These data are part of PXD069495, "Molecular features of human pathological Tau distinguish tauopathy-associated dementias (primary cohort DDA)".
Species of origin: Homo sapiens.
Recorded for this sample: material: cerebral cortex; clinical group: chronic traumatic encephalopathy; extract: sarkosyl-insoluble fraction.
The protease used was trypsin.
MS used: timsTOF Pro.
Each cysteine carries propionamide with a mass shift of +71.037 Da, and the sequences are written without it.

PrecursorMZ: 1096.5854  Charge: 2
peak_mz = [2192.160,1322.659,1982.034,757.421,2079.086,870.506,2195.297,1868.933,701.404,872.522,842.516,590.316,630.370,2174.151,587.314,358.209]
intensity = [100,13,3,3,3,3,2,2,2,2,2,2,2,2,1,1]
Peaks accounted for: 590.32 y(4), 1322.66 y(11), 1868.93 y(17), 1982.03 y(18) +I, 2079.09 y(19) +P, 757.42 b(8), 870.51 b(9) +L, 842.52 a(9), 2192.16 p, 358.21 internal PIF, 587.31 internal PIFSAA
Potential peptides:
1) IPIFSAAGLPHNEIAAQICR: 0.90
Modifications: only the fixed ones
Elemental formula: C98H158N28O27S
Mass error: -0.4 ppm
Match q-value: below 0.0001
Order not shown by the fragments: F4-G8, P10-A16, Q17-R20